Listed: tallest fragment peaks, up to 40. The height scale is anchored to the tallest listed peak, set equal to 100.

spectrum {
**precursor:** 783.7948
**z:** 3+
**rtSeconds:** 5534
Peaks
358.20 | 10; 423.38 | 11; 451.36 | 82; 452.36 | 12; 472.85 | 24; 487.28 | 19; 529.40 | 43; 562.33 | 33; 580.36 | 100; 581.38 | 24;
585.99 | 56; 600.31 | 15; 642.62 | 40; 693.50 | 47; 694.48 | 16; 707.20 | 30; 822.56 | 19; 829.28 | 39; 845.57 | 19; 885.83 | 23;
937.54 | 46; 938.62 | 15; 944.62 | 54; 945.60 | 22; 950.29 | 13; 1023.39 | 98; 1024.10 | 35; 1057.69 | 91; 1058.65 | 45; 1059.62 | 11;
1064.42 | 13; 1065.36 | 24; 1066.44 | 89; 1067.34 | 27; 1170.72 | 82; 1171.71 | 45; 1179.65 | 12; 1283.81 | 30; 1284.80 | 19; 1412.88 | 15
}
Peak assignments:
| m/z | ion |
|---|---|
| 423.38 | b5 2+ |
| 451.36 | y1 |
| 452.36 | y1 13C |
| 472.85 | b6 2+ |
| 529.40 | b7 2+ |
| 562.33 | y2-H2O |
| 580.36 | y2 |
| 581.38 | y2 13C |
| 585.99 | b8 2+ |
| 642.62 | b9 2+ |
| 693.50 | y3 |
| 694.48 | y3 13C |
| 707.20 | b10 2+ |
| 822.56 | y4 |
| 829.28 | b12 2+ |
| 845.57 | b5 |
| 885.83 | b13 2+ |
| 937.54 | y5 |
| 938.62 | y5 13C |
| 944.62 | b6 |
| 945.60 | b6 13C |
| 950.29 | b14 2+ |
| 1057.69 | b7 |
| 1058.65 | b7 13C |
| 1066.44 | y6 |
| 1067.34 | y6 13C |
| 1170.72 | b8 |
| 1171.71 | b8 13C |
| 1179.65 | y7 |
| 1283.81 | b9 |
| 1284.80 | b9 13C |
| 1412.88 | b10 |
Call: [+304.2054]-ALLNEVIILEDELEK[+304.2054], very strong, 99%
Formula: C92[13C]14H181N23[15N]2O33
Monoisotopic mass: 2348.3664 Da
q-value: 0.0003
From protein: Vezatin (Vezt, Q5XI52)
Residues: 443-457
Observed mass: 2348.363 Da
Stretches of unproven order: A1-E5

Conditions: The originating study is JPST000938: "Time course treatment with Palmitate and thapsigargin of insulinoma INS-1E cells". The sample was obtained from Rattus rattus. The protein sample was treated with trypsin for digestion. Run on LTQ Orbitrap Velos, fragmented with CID. Low-resolution MS/MS; allow 0.5 m/z on fragment masses.